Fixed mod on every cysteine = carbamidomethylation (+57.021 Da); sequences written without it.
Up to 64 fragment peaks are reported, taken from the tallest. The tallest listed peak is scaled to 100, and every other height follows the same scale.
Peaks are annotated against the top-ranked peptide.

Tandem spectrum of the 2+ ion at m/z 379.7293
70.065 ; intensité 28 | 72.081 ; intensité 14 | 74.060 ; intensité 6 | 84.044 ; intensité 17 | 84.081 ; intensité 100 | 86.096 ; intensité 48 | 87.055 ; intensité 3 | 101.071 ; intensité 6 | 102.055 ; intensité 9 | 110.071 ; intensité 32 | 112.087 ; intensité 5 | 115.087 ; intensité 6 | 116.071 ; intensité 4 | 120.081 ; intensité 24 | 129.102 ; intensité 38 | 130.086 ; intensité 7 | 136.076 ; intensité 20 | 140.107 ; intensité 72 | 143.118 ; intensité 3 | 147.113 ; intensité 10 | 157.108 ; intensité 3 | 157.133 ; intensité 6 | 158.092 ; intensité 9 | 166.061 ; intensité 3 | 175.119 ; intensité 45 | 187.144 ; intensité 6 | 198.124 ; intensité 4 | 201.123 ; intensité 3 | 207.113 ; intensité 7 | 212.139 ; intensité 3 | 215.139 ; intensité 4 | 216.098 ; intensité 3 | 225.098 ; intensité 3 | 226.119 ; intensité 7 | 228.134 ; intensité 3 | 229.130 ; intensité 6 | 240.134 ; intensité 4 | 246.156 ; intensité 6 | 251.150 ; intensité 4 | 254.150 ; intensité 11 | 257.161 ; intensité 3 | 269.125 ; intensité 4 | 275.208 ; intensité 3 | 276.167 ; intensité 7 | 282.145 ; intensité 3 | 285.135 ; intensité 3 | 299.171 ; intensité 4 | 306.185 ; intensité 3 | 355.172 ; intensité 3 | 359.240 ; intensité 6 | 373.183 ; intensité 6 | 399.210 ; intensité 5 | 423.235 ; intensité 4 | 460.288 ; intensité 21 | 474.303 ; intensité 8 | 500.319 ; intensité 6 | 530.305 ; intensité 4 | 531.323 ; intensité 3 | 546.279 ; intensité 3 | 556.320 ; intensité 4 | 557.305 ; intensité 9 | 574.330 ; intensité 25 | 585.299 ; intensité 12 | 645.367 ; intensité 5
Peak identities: y1+ = 175.119 | y3+ = 359.240 | y4+ = 460.288 | y5+ = 531.323 | y6+ = 645.367 | b2+ = 228.134 | b3+ = 299.171 | y1-H2O+ = 157.108 | y1-NH3+ = 158.092 | y5-H2O++ = 257.161 | b3-NH3+ = 282.145 | Imm-T = 74.060 | Imm-L/I = 86.096 | Imm-N = 87.055 | Imm-R-NH3 = 112.087
Best candidate: INATALR
Probability: 50%
Also possible: LNATAIR (confidence 50%)
I/L variants: identical fragment masses.
Neutral mass: 757.444 Da

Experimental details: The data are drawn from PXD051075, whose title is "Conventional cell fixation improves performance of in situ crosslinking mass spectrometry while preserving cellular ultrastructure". Species listed for the study: Escherichia coli and Homo sapiens. Experimental condition: strain: A549; material: cells; treatment: 4% formaldehyde fixation; dose: 1 mM labeling reagent; time: 30 min labeling; medium: Ham's F-12K with 10% FBS. Proteins were proteolysed with trypsin. Instrument: Orbitrap Eclipse; fragmentation: HCD.